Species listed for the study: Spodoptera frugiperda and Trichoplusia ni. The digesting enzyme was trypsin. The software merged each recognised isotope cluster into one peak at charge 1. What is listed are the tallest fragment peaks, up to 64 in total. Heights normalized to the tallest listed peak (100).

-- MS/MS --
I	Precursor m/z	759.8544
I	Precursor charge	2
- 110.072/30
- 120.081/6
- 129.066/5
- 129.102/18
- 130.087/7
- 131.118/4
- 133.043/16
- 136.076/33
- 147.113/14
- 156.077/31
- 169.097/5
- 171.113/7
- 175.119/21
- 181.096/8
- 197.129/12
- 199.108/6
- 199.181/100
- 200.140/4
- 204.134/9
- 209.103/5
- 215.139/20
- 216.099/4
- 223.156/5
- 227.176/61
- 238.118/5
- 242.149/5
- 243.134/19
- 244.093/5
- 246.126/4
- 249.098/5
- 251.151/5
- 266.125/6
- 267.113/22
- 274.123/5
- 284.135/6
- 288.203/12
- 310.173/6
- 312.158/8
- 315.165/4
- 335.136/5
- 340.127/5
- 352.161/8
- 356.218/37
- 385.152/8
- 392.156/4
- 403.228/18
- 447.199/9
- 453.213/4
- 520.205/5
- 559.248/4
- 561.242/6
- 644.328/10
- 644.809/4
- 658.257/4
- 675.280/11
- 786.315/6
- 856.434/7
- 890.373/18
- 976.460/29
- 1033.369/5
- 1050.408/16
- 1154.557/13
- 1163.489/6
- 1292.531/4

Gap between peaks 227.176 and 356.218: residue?
Gap of 129.042 observed, consistent with residue mass 129.043 for glutamate (E).

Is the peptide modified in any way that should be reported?
Yes. Mods: carbamidomethylation on C5.

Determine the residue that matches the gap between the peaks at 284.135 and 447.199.
The separation is 163.064, consistent with tyrosine (Y) at residue mass 163.063.

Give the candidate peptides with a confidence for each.
IIEIC[Carbamidomethyl]SQNNYQH, 99%

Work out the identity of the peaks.
156.077 [y1], 284.135 [y2], 447.199 [y3], 561.242 [y4], 675.280 [y5], 890.373 [y7], 1050.408 [y8], 1163.489 [y9], 1292.531 [y10], 227.176 [b2], 356.218 [b3], 266.125 [y2-H2O], 658.257 [y5-NH3], 786.315 [y6-NH3], 199.181 [a2], 215.139 [int(IE-CO)], 216.099 [int(SQ)], 243.134 [int(IE)], 246.126 [int(IC[Carbamidomethyl]-CO)], 274.123 [int(IC[Carbamidomethyl])], 392.156 [int(NNY)], 110.072 [H immonium], 133.043 [C(cam) immonium], 136.076 [Y immonium]

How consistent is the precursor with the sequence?
Expected m/z 759.8539; deviation +0.6 ppm.